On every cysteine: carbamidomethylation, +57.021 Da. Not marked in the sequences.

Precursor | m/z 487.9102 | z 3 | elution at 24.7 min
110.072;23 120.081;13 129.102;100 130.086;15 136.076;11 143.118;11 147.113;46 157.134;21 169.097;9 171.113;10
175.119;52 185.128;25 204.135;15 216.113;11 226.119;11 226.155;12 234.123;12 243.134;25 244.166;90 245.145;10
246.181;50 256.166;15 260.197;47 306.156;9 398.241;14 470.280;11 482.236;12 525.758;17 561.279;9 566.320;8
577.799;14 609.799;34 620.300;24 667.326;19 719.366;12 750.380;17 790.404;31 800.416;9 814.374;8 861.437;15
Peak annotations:
110.072: Imm-H
136.076: Imm-Y
175.119: y1
226.119: b2-H2O
306.156: int. PAH
482.236: precursor-NH3 3+
525.758: y8 2+
561.279: y9 2+
577.799: y10-CH4SO 2+
609.799: y10 2+
667.326: y11 2+
750.380: y6-CH4SO
814.374: y6
Putative peptide: KDPAHVM(+15.99)TEVYR
Probability correct: 99%
Theoretical neutral mass: 1460.7082 Da; Explained intensity: 26%; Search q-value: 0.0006; Source protein: non-specific serine/threonine protein kinase (SNF1, D7G746); Taxon: Ectocarpus siliculosus; Precursor neutral mass: 1460.709 Da; Order not shown by the fragments: H5-V6, M7-Y11

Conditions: Species of origin: Ectocarpus siliculosus. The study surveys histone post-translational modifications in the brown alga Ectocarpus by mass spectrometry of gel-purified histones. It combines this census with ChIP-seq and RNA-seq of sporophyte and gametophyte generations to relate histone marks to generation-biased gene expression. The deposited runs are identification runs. Protease used: trypsin. Instrument = Q Exactive HF-X; fragmentation = HCD.